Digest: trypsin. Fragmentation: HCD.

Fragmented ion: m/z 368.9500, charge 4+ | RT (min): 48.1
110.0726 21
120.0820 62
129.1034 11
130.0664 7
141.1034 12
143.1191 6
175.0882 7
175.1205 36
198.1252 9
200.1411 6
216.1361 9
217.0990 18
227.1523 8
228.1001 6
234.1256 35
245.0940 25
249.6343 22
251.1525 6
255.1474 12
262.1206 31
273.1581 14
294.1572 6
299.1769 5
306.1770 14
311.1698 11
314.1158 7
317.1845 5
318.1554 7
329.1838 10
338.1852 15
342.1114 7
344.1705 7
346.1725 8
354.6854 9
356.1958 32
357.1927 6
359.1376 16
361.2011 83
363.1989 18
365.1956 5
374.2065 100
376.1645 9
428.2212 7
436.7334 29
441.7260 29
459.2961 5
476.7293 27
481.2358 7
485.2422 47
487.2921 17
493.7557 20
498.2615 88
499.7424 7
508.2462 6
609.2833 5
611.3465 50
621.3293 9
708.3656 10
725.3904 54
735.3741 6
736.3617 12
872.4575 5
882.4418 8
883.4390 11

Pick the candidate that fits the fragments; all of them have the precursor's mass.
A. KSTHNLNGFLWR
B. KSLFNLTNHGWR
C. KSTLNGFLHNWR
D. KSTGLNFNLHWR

Which one? D, KSTGLNFNLHWR. Compare the matched b and y ions: 4 for A, 4 for B, 8 for C and 15 for D.

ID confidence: 0.90
Annotated peaks: Imm-H (110.0726), Imm-F (120.0820), y1 (175.1205), b2-H2O (198.1252), b2 (216.1361), int(NF-CO) (234.1256), y3 2+ (249.6343), int(LH) (251.1525), int(NF) (262.1206), b3-H2O (299.1769), y4 2+ (306.1770), b3 (317.1845), y2-NH3 (344.1705), y5-NH3 2+ (354.6854), b4-H2O (356.1958), y2 (361.2011), y5 2+ (363.1989), int(NLH) (365.1956), b4 (374.2065), int(NFN) (376.1645), y6-NH3 2+ (428.2212), y6 2+ (436.7334), a5 (459.2961), y3-NH3 (481.2358), y7-NH3 2+ (485.2422), b5 (487.2921), y7 2+ (493.7557), y3 (498.2615), y4 (611.3465), y5-NH3 (708.3656), y5 (725.3904), y6 (872.4575)